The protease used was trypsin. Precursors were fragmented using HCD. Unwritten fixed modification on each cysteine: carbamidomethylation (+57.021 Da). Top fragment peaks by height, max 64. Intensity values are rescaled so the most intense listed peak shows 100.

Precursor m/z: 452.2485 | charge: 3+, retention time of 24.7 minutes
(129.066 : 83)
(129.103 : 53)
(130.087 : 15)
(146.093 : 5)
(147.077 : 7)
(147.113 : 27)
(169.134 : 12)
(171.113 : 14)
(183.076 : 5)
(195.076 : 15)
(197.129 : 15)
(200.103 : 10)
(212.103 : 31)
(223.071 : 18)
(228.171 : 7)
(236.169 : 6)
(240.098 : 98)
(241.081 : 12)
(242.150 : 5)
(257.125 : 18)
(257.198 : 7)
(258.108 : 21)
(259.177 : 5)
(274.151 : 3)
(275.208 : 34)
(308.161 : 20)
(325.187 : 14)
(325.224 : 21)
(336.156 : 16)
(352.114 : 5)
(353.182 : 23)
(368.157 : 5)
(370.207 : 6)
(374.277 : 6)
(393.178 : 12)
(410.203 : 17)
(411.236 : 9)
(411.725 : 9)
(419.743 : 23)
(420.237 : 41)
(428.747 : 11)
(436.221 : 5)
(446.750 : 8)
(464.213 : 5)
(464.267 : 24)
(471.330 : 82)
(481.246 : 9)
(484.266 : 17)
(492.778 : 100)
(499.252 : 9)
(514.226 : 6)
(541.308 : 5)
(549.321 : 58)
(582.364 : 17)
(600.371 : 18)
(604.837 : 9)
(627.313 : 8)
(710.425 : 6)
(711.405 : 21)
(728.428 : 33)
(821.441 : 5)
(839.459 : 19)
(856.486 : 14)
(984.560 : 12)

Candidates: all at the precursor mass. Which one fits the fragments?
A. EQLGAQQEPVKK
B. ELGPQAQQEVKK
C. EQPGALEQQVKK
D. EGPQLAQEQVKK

Answer: A
b and y ions with a match: 15 for A, 3 for B, 5 for C and 3 for D.

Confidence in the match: 99%
Fragment ions:
y1	147.113
y2	275.208
y3	374.277
y4	471.330
y4 2+	236.169
y5	600.371
y6	728.428
y7	856.486
y7 2+	428.747
y8 2+	464.267
y9 2+	492.778
y10 2+	549.321
b2	258.108
b5	499.252
b6	627.313
y1-H2O	129.103
y1-NH3	130.087
y2-H2O	257.198
y5-H2O	582.364
y6-H2O	710.425
y6-NH3	711.405
y7-NH3	839.459
y7-H2O 2+	419.743
y7-NH3 2+	420.237
y9-NH3 2+	484.266
y11-NH3 2+	604.837
b2-H2O	240.098
b2-NH3	241.081
b3-H2O	353.182
b4-H2O	410.203
b5-H2O	481.246
int. GA	129.066
int. PV-CO	169.134
int. LG	171.113
int. PV	197.129
int. AQ	200.103
int. VK	228.171
int. QL	242.150
int. QQ	257.125
int. PVK	325.224
int. QLGA	370.207